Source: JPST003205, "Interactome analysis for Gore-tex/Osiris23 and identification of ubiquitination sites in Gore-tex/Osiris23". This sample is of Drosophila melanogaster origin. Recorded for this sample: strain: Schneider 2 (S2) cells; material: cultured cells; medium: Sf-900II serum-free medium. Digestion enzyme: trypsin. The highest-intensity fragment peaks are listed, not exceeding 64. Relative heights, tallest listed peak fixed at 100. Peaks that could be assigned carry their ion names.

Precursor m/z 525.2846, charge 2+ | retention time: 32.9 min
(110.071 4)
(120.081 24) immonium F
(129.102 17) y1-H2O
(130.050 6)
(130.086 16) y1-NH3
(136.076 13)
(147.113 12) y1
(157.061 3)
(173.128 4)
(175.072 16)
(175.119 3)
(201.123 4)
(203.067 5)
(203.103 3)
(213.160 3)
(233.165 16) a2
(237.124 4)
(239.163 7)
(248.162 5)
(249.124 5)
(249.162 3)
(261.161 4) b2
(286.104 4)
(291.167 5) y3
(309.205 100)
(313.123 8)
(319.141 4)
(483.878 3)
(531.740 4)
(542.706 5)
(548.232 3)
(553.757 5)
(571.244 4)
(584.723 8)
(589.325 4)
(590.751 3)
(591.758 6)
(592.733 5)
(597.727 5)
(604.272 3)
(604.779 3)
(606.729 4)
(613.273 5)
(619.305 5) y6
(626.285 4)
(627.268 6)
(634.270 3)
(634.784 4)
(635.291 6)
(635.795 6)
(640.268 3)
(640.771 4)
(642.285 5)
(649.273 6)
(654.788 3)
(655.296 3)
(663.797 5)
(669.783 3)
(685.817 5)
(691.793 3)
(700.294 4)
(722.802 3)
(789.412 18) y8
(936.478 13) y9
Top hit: IFGIDNVSGK [99%]
Mods: none; Chemical formula: C47H76N12O15; Monoisotopic mass: 1048.5553 Da; Share of listed intensity explained: 27%; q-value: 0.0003; Neutral mass: 1048.555 Da; Order taken from the database: G3-I4, D5-V7, S8-G9